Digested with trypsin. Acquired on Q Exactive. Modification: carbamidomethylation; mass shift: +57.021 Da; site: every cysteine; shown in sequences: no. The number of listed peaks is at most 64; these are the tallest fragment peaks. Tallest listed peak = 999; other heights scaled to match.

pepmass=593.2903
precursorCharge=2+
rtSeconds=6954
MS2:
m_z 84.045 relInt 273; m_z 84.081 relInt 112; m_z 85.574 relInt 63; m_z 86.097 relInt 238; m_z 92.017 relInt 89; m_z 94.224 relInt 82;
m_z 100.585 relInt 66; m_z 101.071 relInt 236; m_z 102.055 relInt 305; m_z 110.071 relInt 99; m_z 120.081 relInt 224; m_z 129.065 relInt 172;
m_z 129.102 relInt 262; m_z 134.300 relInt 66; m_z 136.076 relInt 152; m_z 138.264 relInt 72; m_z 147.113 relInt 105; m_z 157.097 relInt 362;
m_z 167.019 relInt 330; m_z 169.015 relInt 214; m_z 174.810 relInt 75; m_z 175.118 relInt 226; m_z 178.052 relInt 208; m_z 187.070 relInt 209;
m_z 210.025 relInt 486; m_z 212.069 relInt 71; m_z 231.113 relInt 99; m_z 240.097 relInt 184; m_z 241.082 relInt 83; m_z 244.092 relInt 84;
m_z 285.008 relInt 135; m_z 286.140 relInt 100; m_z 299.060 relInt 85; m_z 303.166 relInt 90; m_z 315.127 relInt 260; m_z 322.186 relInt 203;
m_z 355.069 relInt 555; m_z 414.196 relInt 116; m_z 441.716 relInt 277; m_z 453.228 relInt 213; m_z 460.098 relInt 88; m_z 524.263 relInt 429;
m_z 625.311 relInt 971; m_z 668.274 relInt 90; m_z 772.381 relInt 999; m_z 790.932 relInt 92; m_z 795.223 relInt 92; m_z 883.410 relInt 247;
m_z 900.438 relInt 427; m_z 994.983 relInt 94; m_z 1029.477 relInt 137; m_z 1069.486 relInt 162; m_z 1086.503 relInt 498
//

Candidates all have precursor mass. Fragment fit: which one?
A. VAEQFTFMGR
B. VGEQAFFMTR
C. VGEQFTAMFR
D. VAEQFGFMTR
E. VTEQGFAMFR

Option C, VGEQFTAMFR. Compare the matched b and y ions: 2 for A, 8 for B, 12 for C, 2 for D and 5 for E.

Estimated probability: 99%
Matched peaks:
84.045,immonium E-H2O
101.071,immonium Q
102.055,immonium E
120.081,immonium F
129.102,a(2)+
157.097,b(2)+
175.118,y(1)+
187.070,internal GE
286.140,b(3)+
315.127,internal GEQ
322.186,y(2)+
414.196,b(4)+
441.716,y(7)-H2O++
453.228,y(3)+
524.263,y(4)+
625.311,y(5)+
772.381,y(6)+
883.410,y(7)-NH3+
900.438,y(7)+
1029.477,y(8)+
1086.503,y(9)+